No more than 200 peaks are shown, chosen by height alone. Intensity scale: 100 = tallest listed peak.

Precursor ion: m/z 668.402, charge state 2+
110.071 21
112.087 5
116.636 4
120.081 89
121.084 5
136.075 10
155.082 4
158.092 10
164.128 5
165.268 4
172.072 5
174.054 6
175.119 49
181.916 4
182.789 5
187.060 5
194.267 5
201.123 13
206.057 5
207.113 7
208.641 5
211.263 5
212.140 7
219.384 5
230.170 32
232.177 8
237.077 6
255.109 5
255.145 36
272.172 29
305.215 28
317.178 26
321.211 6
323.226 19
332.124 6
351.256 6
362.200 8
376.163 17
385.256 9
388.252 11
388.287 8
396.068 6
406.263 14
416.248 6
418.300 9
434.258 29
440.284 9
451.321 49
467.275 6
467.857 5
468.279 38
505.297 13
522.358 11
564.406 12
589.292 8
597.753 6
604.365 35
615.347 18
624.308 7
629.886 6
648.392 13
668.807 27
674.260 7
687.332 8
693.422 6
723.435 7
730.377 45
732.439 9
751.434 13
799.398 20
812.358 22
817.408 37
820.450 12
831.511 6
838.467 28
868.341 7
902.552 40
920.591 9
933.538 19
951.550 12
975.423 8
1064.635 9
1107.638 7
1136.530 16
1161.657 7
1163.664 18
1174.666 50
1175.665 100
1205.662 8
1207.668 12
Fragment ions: 175.119 -> y1 +R | 272.172 -> y2 +P | 385.256 -> y3 +L | 732.439 -> y6 +FSL | 831.511 -> y7 +V | 902.552 -> y8 +A | 434.258 -> b1 +(+304.21)-E | 505.297 -> b2 +A | 604.365 -> b3 +V | 751.434 -> b4 +F | 838.467 -> b5 +S | 951.550 -> b6 +L | 1064.635 -> b7 +L | 158.092 -> y1-NH3 | 255.145 -> y2-NH3 | 820.450 -> b5-H2O | 933.538 -> b6-H2O | 406.263 -> a1 | 723.435 -> a4 | 112.087 -> immonium R-NH3 | 120.081 -> immonium F | 305.215 -> cleaved tag | 121.084 -> immonium F isotope
Top hit: (+304.21)-EAVFSLLPR [0.99]
PTMs: a TMTpro tag on the N-terminus | Backbone bonds with an ion: 8 of 8 | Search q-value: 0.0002 | Protein match: EGF domain-specific O-linked N-acetylglucosamine transferase (Eogt, Q8BYW9) | Position in protein: 313-321 | Observed mass: 1334.789 Da

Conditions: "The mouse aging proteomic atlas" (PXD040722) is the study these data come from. The sample comes from Mus musculus. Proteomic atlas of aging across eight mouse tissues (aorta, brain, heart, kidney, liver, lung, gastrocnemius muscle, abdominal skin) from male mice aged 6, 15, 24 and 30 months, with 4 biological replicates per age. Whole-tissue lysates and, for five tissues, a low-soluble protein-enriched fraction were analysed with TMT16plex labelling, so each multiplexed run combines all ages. Experimental condition: strain: C57BL/6J; genotype: wild type; mixed in run: ages 6, 15, 24 and 30 months. Protease: trypsin. The spectra were recorded on Orbitrap Fusion Lumos.